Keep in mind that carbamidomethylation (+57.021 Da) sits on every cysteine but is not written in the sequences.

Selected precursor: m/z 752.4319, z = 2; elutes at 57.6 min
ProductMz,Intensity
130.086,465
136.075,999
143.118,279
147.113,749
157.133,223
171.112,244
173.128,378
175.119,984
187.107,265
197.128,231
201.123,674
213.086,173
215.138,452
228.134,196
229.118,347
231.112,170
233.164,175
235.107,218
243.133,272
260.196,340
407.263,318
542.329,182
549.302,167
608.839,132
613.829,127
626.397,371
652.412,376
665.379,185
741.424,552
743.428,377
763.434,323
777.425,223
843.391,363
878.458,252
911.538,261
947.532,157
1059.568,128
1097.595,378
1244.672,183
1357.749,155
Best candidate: ELVRKDLQN[Deamidated]FLK
Confidence in the match: 0.90
Alternatives: ELVRKDLQ[Deamidated]NFLK (0.10)
Positional isomers that this scan does not fully resolve.
PTMs: deamidation on N9
Protein: Protein S100-A9 (S100A9, P06702)
Species: Homo sapiens
Order not fixed by the main ion series: E1-L2, V3-K5, L7-N9
Labelled peaks under the best match:
m/z 130.09: y1-NH3
m/z 147.11: y1
m/z 201.12: int DL-CO
m/z 215.14: a2
m/z 229.12: int DL
m/z 243.13: b2
m/z 260.20: y2
m/z 407.26: y3
m/z 549.30: b9++
m/z 613.83: b10-H2O++
m/z 626.40: b5
m/z 741.42: b6
m/z 743.43: parent-H2O++
m/z 763.43: y6
m/z 878.46: y7
m/z 1097.60: b9
m/z 1244.67: b10
m/z 1357.75: b11

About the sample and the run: Derived from Homo sapiens. Sample conditions: material: dental calculus; extract: demineralized, SP3 protein extraction. Proteins were proteolysed with trypsin. Instrument used: Q Exactive.